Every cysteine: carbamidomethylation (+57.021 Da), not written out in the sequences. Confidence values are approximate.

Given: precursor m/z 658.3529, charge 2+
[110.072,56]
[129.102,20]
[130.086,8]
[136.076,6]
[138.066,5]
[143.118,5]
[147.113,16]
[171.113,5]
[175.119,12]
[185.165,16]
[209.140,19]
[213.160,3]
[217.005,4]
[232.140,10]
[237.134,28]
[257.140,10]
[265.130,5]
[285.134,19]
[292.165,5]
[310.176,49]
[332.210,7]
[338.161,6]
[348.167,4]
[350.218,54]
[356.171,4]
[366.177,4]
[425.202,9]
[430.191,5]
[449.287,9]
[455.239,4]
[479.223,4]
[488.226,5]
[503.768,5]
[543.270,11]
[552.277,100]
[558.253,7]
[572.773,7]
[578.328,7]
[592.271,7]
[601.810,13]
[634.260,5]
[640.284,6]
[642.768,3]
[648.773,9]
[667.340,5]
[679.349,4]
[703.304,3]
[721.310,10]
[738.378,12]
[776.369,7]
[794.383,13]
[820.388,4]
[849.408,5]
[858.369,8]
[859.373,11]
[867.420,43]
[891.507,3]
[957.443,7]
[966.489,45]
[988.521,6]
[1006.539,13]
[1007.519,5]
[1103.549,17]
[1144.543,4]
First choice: IVHVEANKDYK
Assignment confidence: 99%
Modifications: none; Formula: C59H94N16O18; Precursor mass error: -1.5 ppm; Intensity explained: 73%; Bonds covered: 9 of 10; Neutral mass: 1314.691 Da
Fragment matches: y9++ 552.277; imm. H 110.072; b3 350.218; y2 310.176; y8 966.489; y7 867.420; int(VH) 237.134; y1-H2O 129.102; int(VH-CO) 209.140; y9 1103.549; a2 185.165; y1 147.113; b9 1006.539; y10++ 601.810; y6 738.378; y9-H2O++ 543.270; y3 425.202; b4 449.287; y1-NH3 130.086; b3-H2O 332.210; b5 578.328; b9-H2O 988.521; imm. Y 136.076; y7-H2O 849.408; y5 667.340; b9++ 503.768; y2-H2O 292.165; int(HVE) 366.177; int(HVE-H2O) 348.167; b2 213.160; b8 891.507

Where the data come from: The sample analysed here came from Segatella baroniae B14. Prevotella bryantii B14 was grown anaerobically with or without monensin (ethanol vehicle control) and sampled over 72 h for label-free proteomics. The design compares monensin-treated and control cultures across time points, with triplicate cultures. Cleavage enzyme: trypsin. Instrument = Q Exactive HF; fragmentation = HCD.